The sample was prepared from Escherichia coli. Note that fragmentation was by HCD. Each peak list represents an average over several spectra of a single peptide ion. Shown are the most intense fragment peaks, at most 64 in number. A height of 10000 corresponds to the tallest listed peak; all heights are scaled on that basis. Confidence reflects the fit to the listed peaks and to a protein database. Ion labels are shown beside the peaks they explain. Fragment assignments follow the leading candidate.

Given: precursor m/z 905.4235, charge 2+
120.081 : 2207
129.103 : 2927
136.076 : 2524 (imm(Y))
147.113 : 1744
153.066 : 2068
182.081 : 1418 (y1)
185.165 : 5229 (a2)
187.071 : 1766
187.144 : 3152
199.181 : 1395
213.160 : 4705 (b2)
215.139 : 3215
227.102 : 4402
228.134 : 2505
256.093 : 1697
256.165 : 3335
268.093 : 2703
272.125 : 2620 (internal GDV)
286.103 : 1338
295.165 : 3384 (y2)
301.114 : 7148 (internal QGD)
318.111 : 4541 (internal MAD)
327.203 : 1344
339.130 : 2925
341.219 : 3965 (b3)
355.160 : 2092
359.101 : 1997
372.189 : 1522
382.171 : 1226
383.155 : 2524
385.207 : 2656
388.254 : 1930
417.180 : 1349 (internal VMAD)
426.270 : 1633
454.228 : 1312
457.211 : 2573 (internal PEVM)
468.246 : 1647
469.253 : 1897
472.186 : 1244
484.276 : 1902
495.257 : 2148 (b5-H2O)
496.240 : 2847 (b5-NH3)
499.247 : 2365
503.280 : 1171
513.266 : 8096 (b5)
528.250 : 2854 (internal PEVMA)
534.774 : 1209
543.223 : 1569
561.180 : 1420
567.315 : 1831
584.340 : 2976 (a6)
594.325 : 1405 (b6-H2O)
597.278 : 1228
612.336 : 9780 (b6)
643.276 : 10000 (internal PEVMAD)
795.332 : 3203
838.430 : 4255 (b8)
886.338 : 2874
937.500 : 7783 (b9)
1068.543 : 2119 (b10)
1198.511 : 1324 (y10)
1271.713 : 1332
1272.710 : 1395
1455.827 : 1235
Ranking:
#1 IVQGDVPEVMADC[+57.0215]TIY 0.99
Molecular formula: C78H124N18O27S2; Monoisotopic mass: 1808.8325 Da; Explained intensity: 53%; Cleavages seen: 9 of 15; Source protein: ATP-dependent Clp protease ATP-binding subunit ClpA (clpA, P0ABH9); Location: 231-246; Order taken from the database: I1-V2, G4-D5, P7-E8, A11-T14